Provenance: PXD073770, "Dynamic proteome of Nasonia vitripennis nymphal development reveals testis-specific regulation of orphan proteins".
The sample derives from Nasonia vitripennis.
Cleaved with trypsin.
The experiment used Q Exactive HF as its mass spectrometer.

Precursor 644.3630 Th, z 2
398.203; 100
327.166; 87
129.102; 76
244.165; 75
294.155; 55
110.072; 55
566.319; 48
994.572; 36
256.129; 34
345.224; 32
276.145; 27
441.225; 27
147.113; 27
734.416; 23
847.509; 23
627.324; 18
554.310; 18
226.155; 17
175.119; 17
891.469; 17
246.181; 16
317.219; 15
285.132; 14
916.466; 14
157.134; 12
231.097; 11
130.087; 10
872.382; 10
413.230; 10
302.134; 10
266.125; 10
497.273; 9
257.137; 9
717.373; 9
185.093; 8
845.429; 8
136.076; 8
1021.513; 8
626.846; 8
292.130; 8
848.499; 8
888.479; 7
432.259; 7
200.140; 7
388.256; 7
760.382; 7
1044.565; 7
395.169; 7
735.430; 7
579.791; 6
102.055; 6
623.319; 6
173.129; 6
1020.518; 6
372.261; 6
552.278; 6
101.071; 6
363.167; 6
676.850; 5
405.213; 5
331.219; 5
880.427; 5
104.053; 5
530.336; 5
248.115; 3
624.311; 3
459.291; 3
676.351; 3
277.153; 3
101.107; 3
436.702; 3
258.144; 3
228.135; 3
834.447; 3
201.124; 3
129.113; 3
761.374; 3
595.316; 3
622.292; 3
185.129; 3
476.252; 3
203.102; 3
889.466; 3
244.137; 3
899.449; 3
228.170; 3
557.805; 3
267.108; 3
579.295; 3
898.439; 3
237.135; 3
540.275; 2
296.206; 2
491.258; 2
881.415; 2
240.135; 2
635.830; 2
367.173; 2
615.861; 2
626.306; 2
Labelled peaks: Imm-Q at 101.07; Imm-K at 101.11; Imm-H at 110.07; a2 at 129.10; y1-17 at 130.09; Imm-Y at 136.08; y1 at 147.11; int AK at 200.14; y2-18 at 226.16; int VH at 237.14; y2 at 244.17; int HF-28 at 257.14; b3-18 at 276.15; int IY at 277.15; int HF at 285.13; int YQ at 292.13; b3 at 294.16; int YQA at 363.17; y3 at 372.26; int IYQ at 405.21; a4 at 413.23; b4 at 441.23; int IYQA at 476.25; int YQAK at 491.26; int FIYQ at 552.28; b5 at 554.31; y9-17^2+ at 557.81; y9^2+ at 566.32; y10^2+ at 615.86; b6 at 717.37; y6 at 734.42; b7 at 845.43; y7 at 847.51; b8-17 at 899.45; b8 at 916.47; y8 at 994.57; b9 at 1044.57
Interpretation: GVHFIYQAKPK (prob. 99%)
Mods: none
Calculated monoisotopic mass: 1286.7135 Da
Precursor error: -1.6 ppm
Explained intensity: 52%
Backbone bonds with an ion: 10 of 10
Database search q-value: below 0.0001
Observed mass: 1286.711 Da
Stretches of unproven order: none